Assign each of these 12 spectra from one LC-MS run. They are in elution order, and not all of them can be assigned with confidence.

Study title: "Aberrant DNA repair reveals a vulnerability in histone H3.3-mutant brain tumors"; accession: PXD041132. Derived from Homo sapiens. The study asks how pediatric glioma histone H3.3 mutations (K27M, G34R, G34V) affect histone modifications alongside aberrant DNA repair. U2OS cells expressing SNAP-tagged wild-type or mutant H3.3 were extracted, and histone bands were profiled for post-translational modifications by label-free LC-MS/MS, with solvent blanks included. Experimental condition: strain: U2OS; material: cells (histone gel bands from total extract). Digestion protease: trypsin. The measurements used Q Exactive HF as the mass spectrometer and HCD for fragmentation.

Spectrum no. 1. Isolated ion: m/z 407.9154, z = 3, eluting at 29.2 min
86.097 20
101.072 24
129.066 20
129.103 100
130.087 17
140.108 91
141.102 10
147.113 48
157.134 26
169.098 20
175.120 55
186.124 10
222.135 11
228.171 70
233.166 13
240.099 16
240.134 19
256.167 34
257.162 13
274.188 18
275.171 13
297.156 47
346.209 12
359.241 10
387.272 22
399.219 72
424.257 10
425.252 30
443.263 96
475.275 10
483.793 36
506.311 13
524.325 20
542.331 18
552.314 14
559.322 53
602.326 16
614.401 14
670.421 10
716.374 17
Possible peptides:
* K(+56.03)APAQKVPAQK, probability 0.55
* (+56.03)-KAPAQKVPAQK, probability 0.35
Assignments for the leading candidate: 147.113 is y1, 275.171 is y2, 346.209 is y3, 443.263 is y4, 222.135 is y4++, 542.331 is y5, 670.421 is y6, 483.793 is y9++, 256.167 is b2, 424.257 is b4, 552.314 is b5, 129.103 is y1-H2O, 130.087 is y1-NH3, 257.162 is y2-H2O, 425.252 is y4-H2O, 475.275 is y9-NH3++, 157.134 is a1, 228.171 is a2, 240.134 is int. APA, 297.156 is int. PAQ, 101.072 is Q immonium

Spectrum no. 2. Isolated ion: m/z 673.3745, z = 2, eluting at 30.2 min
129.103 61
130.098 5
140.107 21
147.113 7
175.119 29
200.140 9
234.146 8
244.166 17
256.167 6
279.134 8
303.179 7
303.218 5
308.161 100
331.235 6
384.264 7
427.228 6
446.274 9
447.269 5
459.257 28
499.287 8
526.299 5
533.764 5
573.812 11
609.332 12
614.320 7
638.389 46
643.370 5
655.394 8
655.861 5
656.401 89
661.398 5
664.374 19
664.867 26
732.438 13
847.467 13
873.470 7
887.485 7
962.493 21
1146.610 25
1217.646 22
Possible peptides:
* KASSVETK(+56.03)PGASK, probability 0.85
* other, probability 0.15
Calculated mass: 1344.7249 Da
Assignments: 147.113 is y1, 234.146 is y2, 459.257 is y5, 873.470 is y8, 1146.610 is y11, 1217.646 is y12, 200.140 is b2, 887.485 is b8, 129.103 is y1-H2O

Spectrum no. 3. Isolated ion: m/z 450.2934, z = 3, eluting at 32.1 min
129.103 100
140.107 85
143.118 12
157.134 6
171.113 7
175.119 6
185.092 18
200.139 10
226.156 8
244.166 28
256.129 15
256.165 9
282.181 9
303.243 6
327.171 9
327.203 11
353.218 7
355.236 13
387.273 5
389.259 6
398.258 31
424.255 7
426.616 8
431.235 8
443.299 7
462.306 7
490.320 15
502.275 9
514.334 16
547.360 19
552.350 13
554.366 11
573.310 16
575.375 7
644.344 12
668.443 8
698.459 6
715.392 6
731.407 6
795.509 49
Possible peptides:
* AK(+56.03)AVKPK(+56.03)AAKPK, probability 0.75
* AKAVK(+56.03)PK(+56.03)AAKPK, probability 0.15
* other, probability 0.10
Assignments for the leading candidate: 244.166 is y2, 443.299 is y4, 514.334 is y5, 698.459 is y6, 795.509 is y7, 398.258 is y7++, 462.306 is y8++, 547.360 is y10++, 426.616 is y11+++, 256.165 is b2, 327.203 is b3, 554.366 is b5, 129.103 is y1-H2O, 226.156 is y2-H2O, 355.236 is y3-NH3, 353.218 is int. PK(+56.03)A, 424.255 is int. PK(+56.03)AA, 552.350 is int. PK(+56.03)AAK

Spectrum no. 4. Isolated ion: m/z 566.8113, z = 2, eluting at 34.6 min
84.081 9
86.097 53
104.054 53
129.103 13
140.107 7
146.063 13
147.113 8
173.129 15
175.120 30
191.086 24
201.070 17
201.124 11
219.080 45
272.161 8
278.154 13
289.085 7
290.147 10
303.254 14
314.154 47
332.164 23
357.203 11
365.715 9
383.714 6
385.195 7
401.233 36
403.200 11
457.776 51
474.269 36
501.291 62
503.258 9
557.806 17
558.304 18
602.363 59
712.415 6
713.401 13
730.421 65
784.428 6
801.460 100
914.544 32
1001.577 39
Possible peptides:
* MSLAQKK(+56.03)DR, probability 0.85
* MSLAQK(+56.03)KDR, probability 0.05
Calculated mass: 1131.6070 Da
Assignments for the leading candidate: 175.120 is y1, 290.147 is y2, 474.269 is y3, 602.363 is y4, 730.421 is y5, 365.715 is y5++, 801.460 is y6, 401.233 is y6++, 914.544 is y7, 457.776 is y7++, 1001.577 is y8, 501.291 is y8++, 219.080 is b2, 332.164 is b3, 403.200 is b4, 712.415 is y5-H2O, 713.401 is y5-NH3, 357.203 is y5-NH3++, 784.428 is y6-NH3, 201.070 is b2-H2O, 314.154 is b3-H2O, 385.195 is b4-H2O, 191.086 is a2, 557.806 is parent-H2O++, 558.304 is parent-NH3++, 173.129 is int. SL-CO, 201.124 is int. SL, 272.161 is int. SLA, 84.081 is K-NH3 immonium, 86.097 is L/I immonium, 104.054 is M immonium

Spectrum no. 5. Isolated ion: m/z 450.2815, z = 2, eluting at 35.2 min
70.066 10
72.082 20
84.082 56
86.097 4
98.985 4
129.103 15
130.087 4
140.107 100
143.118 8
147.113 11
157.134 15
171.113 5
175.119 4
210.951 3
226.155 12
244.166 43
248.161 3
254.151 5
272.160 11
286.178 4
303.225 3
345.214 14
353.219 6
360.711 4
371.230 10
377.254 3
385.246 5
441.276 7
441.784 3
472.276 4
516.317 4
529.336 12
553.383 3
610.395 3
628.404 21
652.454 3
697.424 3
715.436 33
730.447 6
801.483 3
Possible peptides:
* K(+56.03)SVK(+56.03)TPK, probability 0.85
* other, probability 0.15
Calculated mass: 898.5488 Da
Assignments: 147.113 is y1, 244.166 is y2, 345.214 is y3, 529.336 is y4, 628.404 is y5, 715.436 is y6, 272.160 is b2, 371.230 is b3, 129.103 is y1-H2O, 130.087 is y1-NH3, 226.155 is y2-H2O, 610.395 is y5-H2O, 697.424 is y6-H2O, 254.151 is b2-H2O, 353.219 is b3-H2O, 157.134 is a1, 441.276 is parent-H2O++, 286.178 is int. K(+56.03)T, 385.246 is int. VK(+56.03)T, 472.276 is int. SVK(+56.03)T, 70.066 is P immonium, 72.082 is V immonium, 84.082 is K-NH3 immonium

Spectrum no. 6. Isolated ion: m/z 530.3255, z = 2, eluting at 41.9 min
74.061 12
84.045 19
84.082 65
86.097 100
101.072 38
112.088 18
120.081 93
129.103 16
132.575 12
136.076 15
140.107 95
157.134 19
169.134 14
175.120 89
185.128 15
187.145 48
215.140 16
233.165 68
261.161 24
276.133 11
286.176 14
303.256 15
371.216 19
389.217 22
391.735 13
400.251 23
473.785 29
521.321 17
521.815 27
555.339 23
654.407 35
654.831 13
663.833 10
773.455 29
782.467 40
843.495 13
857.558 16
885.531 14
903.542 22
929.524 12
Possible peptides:
* LFQVK(+56.03)GRR, probability 0.45
* other, probability 0.55
Assignments: 175.120 is y1, 400.251 is y6++, 473.785 is y7++, 261.161 is b2, 389.217 is b3, 885.531 is b7, 371.216 is y3-NH3, 555.339 is y4-NH3, 782.467 is y6-NH3, 391.735 is y6-NH3++, 929.524 is y7-NH3, 654.407 is b5-H2O, 233.165 is a2, 521.321 is parent-H2O++, 521.815 is parent-NH3++, 276.133 is int. FQ, 84.045 is Q-NH3 immonium, 86.097 is L/I immonium, 101.072 is Q immonium, 112.088 is R-NH3 immonium, 120.081 is F immonium

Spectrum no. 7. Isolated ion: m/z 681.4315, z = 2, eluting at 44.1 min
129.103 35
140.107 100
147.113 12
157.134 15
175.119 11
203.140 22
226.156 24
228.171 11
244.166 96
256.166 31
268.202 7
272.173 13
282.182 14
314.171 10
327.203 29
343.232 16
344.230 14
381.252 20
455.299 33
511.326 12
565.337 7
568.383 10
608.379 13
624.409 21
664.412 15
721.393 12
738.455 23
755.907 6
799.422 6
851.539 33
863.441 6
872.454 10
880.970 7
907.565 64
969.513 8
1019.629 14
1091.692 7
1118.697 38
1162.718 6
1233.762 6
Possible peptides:
* KAAK(+56.03)PSVPK(+56.03)VPK, probability 0.75
* K(+56.03)AAKPSVPK(+56.03)VPK, probability 0.05
* other, probability 0.20
Assignments for the leading candidate: 147.113 is y1, 244.166 is y2, 343.232 is y3, 624.409 is y5, 907.565 is y8, 1091.692 is y9, 1162.718 is y10, 1233.762 is y11, 455.299 is b4, 738.455 is b7, 1019.629 is b9, 1118.697 is b10, 608.379 is b11++, 129.103 is y1-H2O, 226.156 is y2-H2O, 228.171 is int. AK(+56.03)-CO, 256.166 is int. AK(+56.03), 282.182 is int. K(+56.03)P, 327.203 is int. AAK(+56.03), 381.252 is int. VPK(+56.03), 565.337 is int. PSVPK(+56.03)

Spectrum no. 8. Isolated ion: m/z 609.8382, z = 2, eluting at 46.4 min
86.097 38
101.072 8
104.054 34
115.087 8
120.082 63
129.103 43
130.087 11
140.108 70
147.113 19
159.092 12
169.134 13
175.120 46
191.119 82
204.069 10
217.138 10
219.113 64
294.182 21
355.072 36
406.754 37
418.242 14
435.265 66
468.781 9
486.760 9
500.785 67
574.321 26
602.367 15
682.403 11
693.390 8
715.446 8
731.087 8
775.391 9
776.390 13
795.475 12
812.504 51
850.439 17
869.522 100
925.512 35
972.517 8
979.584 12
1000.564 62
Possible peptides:
* AFMGPLK(+56.03)KDR, probability 0.85
* other, probability 0.15
Calculated mass: 1217.6591 Da
Assignments: 175.120 is y1, 418.242 is y3, 602.367 is y4, 715.446 is y5, 812.504 is y6, 406.754 is y6++, 869.522 is y7, 435.265 is y7++, 1000.564 is y8, 500.785 is y8++, 574.321 is y9++, 219.113 is b2, 795.475 is y6-NH3, 191.119 is a2, 86.097 is L/I immonium, 104.054 is M immonium, 120.082 is F immonium

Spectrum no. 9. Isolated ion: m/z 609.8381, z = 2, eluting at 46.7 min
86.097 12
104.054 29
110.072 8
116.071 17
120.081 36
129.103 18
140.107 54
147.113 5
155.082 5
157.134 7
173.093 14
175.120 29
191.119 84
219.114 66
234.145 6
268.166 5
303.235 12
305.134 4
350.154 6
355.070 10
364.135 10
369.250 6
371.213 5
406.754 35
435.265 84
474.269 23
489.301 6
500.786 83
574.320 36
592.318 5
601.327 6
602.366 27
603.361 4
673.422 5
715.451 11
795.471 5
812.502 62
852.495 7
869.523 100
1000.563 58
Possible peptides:
* AFMGPLKK(+56.03)DR, probability 0.85
* other, probability 0.15
Calculated mass: 1217.6591 Da
Assignments: 175.120 is y1, 474.269 is y3, 602.366 is y4, 715.451 is y5, 812.502 is y6, 406.754 is y6++, 869.523 is y7, 435.265 is y7++, 1000.563 is y8, 500.786 is y8++, 574.320 is y9++, 219.114 is b2, 350.154 is b3, 795.471 is y6-NH3, 852.495 is y7-NH3, 191.119 is a2, 601.327 is parent-NH3++, 155.082 is int. GP, 268.166 is int. GPL, 86.097 is L/I immonium, 104.054 is M immonium, 120.081 is F immonium

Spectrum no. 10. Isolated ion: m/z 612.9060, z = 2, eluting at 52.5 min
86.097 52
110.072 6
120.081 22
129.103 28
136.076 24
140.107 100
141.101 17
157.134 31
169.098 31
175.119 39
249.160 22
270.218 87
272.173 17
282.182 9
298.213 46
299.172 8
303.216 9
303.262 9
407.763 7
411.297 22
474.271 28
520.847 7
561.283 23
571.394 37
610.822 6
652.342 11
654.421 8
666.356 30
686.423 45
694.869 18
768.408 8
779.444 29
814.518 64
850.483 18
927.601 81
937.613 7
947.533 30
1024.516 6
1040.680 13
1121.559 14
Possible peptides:
* K(+56.03)LIKDGLIIR, probability 0.90
Calculated mass: 1223.7965 Da
Assignments: 175.119 is y1, 571.394 is y5, 686.423 is y6, 814.518 is y7, 407.763 is y7++, 927.601 is y8, 1040.680 is y9, 520.847 is y9++, 298.213 is b2, 411.297 is b3, 654.421 is b5, 937.613 is b8, 157.134 is a1, 270.218 is a2, 86.097 is L/I immonium

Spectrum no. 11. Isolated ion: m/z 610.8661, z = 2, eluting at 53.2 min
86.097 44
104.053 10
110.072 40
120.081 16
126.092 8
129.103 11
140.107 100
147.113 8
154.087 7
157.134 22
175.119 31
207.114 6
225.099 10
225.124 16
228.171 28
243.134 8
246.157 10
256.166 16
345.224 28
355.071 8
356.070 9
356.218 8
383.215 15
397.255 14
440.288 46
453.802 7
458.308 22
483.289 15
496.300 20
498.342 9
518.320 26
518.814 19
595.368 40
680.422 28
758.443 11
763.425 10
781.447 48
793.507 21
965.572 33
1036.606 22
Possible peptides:
* K(+56.03)AK(+56.03)WHLGIR, probability 0.85
* other, probability 0.15
Calculated mass: 1219.7190 Da
Assignments: 175.119 is y1, 345.224 is y3, 458.308 is y4, 595.368 is y5, 781.447 is y6, 965.572 is y7, 483.289 is y7++, 1036.606 is y8, 256.166 is b2, 440.288 is b3, 763.425 is b5, 157.134 is a1, 228.171 is a2, 86.097 is L/I immonium, 110.072 is H immonium

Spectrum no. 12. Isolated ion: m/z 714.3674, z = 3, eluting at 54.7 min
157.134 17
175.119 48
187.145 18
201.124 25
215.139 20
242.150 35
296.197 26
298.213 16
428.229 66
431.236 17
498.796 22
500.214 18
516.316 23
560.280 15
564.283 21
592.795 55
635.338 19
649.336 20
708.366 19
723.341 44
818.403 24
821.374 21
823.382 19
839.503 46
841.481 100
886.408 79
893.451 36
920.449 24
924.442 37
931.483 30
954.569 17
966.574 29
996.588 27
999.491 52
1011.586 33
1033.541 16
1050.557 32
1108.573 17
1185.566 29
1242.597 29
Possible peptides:
* RLSEDYGVLK(+56.03)TDEGIAYR, probability 0.40
* other, probability 0.60
Assignments: 175.119 is y1, 708.366 is y6, 823.382 is y7, 924.442 is y8, 1108.573 is y9, 821.374 is b7, 920.449 is b8, 1033.541 is b9, 893.451 is b16-H2O++